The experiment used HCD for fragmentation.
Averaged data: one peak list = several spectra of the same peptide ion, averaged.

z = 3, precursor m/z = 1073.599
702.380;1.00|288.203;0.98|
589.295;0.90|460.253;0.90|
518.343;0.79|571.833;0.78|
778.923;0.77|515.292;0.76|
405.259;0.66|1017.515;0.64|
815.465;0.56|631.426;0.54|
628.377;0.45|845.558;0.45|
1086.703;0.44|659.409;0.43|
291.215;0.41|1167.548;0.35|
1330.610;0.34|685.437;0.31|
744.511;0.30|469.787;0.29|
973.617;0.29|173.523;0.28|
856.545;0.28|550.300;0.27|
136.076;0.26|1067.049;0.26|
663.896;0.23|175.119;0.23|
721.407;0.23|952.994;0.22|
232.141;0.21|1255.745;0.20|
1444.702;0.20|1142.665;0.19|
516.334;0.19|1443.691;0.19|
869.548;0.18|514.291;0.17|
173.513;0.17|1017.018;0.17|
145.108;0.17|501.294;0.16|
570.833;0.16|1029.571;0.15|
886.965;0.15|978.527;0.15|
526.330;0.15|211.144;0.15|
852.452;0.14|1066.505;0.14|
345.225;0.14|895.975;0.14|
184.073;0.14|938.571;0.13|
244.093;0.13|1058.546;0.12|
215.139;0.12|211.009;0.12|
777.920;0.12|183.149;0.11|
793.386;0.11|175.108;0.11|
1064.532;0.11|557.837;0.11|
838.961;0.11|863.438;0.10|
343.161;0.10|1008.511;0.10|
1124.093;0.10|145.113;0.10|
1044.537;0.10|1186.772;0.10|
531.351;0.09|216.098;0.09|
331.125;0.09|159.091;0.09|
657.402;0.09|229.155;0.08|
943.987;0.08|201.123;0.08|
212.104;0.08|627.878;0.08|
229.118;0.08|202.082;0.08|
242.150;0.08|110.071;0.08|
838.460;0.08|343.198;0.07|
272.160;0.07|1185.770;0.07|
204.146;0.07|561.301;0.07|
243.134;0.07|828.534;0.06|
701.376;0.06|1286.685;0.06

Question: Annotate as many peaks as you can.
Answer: y3 (518.343), b7^2 (571.833), b11^2 (778.923), b6^2 (515.292), y2 (405.259), b15^2 (1017.515), y4 (631.426), b8^2 (628.377), y6 (845.558), y8 (1086.703), b3 (659.409), y1 (291.215), y5 (744.511), y7 (973.617), b16^2 (1067.049), b9^2 (663.896), b10^2 (721.407), b14^2 (952.994), b8 (1255.745), b7 (1142.665), b5 (869.548), intact tag (145.108), b6 (1029.571), b13-18^2 (886.965), int(PL) (211.144), b12^2 (852.452), b13^2 (895.975), int(SN-18) (184.073), int(NE) (244.093), int(TL) (215.139), int(PL-28) (183.149), int(NEV) (343.161), b15-18^2 (1008.511), y9 iso1 (1186.772), b2 (531.351), int(NE-28) (216.098), int(SNE) (331.125), b14-18^2 (943.987), int(EV-28) (201.123), int(EV) (229.118), int(SN) (202.082), int(LQ) (242.150), int(LQT) (343.198), y9 (1185.770), y6-17 (828.534)

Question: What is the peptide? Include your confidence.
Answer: (+144.10)-NK(+144.10)QPLC(+57.02)IIADDFSNEVLQTLIINK(+144.10) [99%]